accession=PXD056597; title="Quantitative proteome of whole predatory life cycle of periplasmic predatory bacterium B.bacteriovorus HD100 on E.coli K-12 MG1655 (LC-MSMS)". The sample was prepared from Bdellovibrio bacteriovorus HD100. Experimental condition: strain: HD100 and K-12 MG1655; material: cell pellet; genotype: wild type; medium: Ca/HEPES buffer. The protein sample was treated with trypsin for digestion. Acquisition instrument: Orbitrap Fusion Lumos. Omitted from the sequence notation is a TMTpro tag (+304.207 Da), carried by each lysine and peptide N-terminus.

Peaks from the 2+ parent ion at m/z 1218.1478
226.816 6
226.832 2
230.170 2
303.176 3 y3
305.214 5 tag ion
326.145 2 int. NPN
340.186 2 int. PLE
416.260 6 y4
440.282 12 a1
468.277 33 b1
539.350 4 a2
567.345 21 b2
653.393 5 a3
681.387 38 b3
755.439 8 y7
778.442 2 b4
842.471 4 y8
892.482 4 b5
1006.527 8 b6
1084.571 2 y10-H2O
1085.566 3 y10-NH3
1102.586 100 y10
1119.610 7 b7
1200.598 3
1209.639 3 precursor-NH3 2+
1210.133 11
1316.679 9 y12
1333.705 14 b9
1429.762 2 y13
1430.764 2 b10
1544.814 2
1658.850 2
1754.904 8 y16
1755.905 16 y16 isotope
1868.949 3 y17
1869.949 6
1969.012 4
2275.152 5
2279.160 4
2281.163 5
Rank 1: YVNPNNIVDPYSPLELAGR, 0.99
PTMs: only the fixed ones | Elemental formula: C104[13C]7H172N26[15N]2O33 | Backbone bonds with an ion: 13 of 18 | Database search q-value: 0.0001 | Species: Bdellovibrio bacteriovorus | Measured neutral mass: 2434.281 Da